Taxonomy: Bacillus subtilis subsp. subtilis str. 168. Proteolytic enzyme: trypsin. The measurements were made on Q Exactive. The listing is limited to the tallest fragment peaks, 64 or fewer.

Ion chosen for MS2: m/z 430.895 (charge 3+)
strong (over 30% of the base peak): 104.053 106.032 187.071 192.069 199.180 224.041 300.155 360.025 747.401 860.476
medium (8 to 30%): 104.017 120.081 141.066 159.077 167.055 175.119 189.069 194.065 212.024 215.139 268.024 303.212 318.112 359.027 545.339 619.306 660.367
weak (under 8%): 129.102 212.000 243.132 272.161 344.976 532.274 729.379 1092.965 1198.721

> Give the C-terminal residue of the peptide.
That is lysine (K).

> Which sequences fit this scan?
MGELLSDLERK, very strong, 99%

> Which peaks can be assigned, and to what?
immonium M 104.053
y(1)-H2O 129.102
b(2) 189.069
internal GEL 300.155
y(2) 303.212
b(3) 318.112
y(4) 545.339
y(5) 660.367
y(6)-H2O 729.379
y(6) 747.401
y(7) 860.476